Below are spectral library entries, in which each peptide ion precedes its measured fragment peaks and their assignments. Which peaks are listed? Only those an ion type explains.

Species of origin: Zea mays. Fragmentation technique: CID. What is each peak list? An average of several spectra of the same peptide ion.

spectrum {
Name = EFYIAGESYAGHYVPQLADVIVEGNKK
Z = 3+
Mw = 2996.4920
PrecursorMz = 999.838
# ProductMz	intensity (%)	ion
277.118	42	b2
339.200	25	internal PQL
371.188	17	internal IAGE
440.175	100	b3
525.258	16	internal PQLAD
575.304	16	y5
663.307	14	b12²⁺
674.364	34	y6
675.377	31	y6 13C
681.306	16	b6
696.886	14	y13-H2O²⁺
705.891	66	y13²⁺
746.419	18	y14-H2O²⁺
787.462	24	y7
794.344	34	b14²⁺
810.365	15	b7
853.435	23	y24³⁺
905.480	19	y16²⁺
906.890	17	b16²⁺
994.182	21	precursor-NH3³⁺
1094.558	60	y20²⁺
1187.592	97	y22²⁺
1223.114	59	y23²⁺
1361.187	29	y25²⁺
1410.772	30	y13
}
Confidence: high, 98%

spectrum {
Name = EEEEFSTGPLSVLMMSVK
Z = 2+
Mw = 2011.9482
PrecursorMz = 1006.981
# ProductMz	intensity (%)	ion
259.088	31	b2
464.252	32	y4
499.160	52	b4-H2O
517.172	62	b4
595.286	41	y5
636.241	44	a5
646.225	31	b5-H2O
664.239	100	b5
708.367	36	y6
733.259	34	b6-H2O
751.268	47	b6
807.436	31	y7
834.305	40	b7-H2O
852.310	29	b7
891.325	37	b8-H2O
894.456	43	y8
909.336	39	b8
997.963	38	precursor-H2O²⁺
1104.603	65	y10
1161.618	98	y11
1262.676	32	y12
1349.695	28	y13
}
Confidence: high, 99%